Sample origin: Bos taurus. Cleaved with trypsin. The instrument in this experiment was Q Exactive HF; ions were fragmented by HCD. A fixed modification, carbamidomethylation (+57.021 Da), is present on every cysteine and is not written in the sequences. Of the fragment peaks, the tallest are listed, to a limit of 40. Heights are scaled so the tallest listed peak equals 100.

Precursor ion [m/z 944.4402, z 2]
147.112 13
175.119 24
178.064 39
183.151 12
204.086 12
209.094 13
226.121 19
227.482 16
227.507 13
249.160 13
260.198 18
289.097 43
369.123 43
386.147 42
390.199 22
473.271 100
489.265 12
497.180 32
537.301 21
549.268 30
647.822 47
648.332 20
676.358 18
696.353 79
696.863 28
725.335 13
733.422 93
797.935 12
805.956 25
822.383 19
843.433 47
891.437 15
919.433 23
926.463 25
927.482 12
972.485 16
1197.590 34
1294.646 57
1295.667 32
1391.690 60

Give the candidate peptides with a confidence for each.
[-17.0265]-QPCQPPPQEPCIPQTK
Est. probability: 0.99

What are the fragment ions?
147.112 [y1] | 209.094 [b2] | 289.097 [int(CQ)] | 369.123 [b3] | 386.147 [int(PCQ)] | 473.271 [y4] | 497.180 [b4] | 549.268 [int(PPPQE)] | 647.822 [y11^2] | 696.353 [y12^2] | 843.433 [y7] | 972.485 [y8] | 1197.590 [y10] | 1294.646 [y11] | 1391.690 [y12]

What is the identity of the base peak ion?
m/z 473.271 corresponds to y4, i.e. the last 4 residues (PQTK), charge 1+.

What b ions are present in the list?
b2, b3 and b4.

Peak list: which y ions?
y1, y4, y7, y8, y10, y11 and y12.